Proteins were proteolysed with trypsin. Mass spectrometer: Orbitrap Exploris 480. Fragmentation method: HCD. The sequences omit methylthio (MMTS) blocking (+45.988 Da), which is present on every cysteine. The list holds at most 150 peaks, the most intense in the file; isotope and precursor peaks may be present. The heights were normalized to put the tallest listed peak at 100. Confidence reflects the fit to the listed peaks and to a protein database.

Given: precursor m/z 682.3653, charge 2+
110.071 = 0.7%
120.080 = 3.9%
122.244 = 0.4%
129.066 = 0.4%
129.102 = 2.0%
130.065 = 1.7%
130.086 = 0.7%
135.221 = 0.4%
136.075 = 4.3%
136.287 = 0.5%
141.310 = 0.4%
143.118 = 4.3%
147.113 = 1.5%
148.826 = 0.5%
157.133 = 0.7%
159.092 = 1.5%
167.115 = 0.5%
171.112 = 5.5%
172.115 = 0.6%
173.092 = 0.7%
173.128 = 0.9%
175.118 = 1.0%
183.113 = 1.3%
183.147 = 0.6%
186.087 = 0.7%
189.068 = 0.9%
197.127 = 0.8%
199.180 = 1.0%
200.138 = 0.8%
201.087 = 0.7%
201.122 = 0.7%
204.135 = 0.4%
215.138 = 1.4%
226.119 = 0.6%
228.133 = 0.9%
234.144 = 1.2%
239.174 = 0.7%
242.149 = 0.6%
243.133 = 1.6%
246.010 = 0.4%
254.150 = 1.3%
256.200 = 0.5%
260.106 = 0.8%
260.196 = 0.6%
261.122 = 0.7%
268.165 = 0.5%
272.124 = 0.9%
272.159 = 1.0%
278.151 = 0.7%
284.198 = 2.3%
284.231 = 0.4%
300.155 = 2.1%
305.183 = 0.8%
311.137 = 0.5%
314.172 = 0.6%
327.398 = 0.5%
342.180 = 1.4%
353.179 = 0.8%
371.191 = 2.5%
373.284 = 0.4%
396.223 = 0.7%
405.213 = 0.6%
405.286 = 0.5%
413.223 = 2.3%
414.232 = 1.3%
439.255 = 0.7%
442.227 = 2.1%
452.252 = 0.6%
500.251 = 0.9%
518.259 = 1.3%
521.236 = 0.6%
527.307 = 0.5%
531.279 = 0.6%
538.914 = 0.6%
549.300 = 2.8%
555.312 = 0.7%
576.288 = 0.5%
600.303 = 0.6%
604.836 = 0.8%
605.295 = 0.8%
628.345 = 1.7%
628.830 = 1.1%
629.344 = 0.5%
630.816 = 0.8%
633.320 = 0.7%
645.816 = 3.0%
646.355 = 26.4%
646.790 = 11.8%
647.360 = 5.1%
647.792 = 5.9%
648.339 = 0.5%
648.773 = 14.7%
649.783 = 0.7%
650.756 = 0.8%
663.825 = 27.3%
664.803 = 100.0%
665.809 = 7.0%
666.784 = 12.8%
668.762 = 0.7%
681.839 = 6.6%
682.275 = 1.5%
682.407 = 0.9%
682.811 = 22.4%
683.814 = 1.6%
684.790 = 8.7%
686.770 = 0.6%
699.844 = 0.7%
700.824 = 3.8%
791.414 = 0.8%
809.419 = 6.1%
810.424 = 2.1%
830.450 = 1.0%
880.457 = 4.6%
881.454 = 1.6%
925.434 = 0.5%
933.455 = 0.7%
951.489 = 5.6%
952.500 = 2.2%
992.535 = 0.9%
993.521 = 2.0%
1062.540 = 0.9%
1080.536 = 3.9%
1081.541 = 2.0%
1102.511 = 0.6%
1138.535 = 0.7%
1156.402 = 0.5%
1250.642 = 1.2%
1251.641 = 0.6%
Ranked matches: {"IGIEAAYPPFASK": "secure, 99%"}
Formula: C65H98N14O18; Calculated mass: 1362.7184 Da; Cleavages seen: 12 of 12
Peaks accounted for: 147.11 = y(1) +K | 234.14 = y(2) +S | 305.18 = y(3) +A | 452.25 = y(4) +F | 549.30 = y(5) +P | 646.36 = y(6) +P | 809.42 = y(7) +Y | 405.21 = y(7)^2 | 880.46 = y(8) +A | 951.49 = y(9) +A | 1080.54 = y(10) +E | 1250.64 = y(12) +GI | 171.11 = b(2) +IG | 284.20 = b(3) +I | 555.31 = b(6) +EAA | 129.10 = y(1)-18 | 130.09 = y(1)-17 | 628.35 = y(6)-18 | 791.41 = y(7)-18 | 143.12 = a(2) | 256.20 = a(3) | 272.12 = internal-EAA | 300.16 = internal-GIE | 314.17 = internal-IEA | 342.18 = internal-PPF | 371.19 = internal-GIEA | 500.25 = internal-PPFAS | 120.08 = Imm-F | 136.08 = Imm-Y | 172.12 = b(2)+i | 629.34 = y(6)-18+i | 647.36 = y(6)+i | 810.42 = y(7)+i | 881.45 = y(8)+i | 952.50 = y(9)+i | 1081.54 = y(10)+i | 1251.64 = y(12)+i